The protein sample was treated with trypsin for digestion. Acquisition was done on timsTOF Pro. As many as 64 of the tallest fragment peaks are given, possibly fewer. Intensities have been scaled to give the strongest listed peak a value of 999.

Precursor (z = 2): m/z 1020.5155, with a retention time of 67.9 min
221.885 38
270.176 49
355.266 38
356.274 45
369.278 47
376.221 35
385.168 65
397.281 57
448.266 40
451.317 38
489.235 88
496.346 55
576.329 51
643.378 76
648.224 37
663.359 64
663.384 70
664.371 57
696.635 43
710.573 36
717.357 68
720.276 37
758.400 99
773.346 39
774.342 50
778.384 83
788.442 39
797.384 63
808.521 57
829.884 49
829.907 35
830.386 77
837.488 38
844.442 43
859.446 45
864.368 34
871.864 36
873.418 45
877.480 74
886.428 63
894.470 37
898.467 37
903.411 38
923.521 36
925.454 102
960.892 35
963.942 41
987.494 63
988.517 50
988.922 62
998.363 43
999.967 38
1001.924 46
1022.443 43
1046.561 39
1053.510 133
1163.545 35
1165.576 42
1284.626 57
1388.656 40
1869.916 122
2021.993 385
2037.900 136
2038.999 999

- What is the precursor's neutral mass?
  2039.016 Da, which is the difference m/z − 1.00728 multiplied by 2.

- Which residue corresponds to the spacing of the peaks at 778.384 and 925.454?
  Between the peaks lies a gap of 147.070, matching phenylalanine (F), for which the residue mass is 147.068.

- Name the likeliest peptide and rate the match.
  1. VAVLLM[Oxidation]DTQGAFDSQSTIK 99%

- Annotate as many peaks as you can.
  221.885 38 none
270.176 49 b3
355.266 38 none
356.274 45 none
369.278 47 none
376.221 35 none
385.168 65 none
397.281 57 none
448.266 40 y4
451.317 38 none
489.235 88 none
496.346 55 b5
576.329 51 y5
643.378 76 b6
648.224 37 none
663.359 64 y6
663.384 70 none
664.371 57 none
696.635 43 none
710.573 36 none
717.357 68 none
720.276 37 none
758.400 99 b7
773.346 39 none
774.342 50 none
778.384 83 y7
788.442 39 none
797.384 63 none
808.521 57 none
829.884 49 none
829.907 35 none
830.386 77 none
837.488 38 none
844.442 43 none
859.446 45 b8
864.368 34 none
871.864 36 none
873.418 45 none
877.480 74 none
886.428 63 none
894.470 37 none
898.467 37 none
903.411 38 none
923.521 36 none
925.454 102 y8
960.892 35 none
963.942 41 none
987.494 63 none
988.517 50 none
988.922 62 none
998.363 43 none
999.967 38 none
1001.924 46 none
1022.443 43 none
1046.561 39 none
1053.510 133 y10
1163.545 35 y11-18
1165.576 42 none
1284.626 57 none
1388.656 40 none
1869.916 122 y17
2021.993 385 none
2037.900 136 none
2038.999 999 none

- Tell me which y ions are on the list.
  y4, y5, y6, y7, y8, y10 and y17.

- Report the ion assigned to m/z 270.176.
  That peak, m/z 270.176, is b3: the first 3 residues (VAV), charge 1+.

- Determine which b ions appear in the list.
  b3, b5, b6, b7 and b8.

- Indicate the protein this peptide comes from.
  Atlastin GTPase 2 (ATL2, A0AAA9RX89), residues 167 to 185.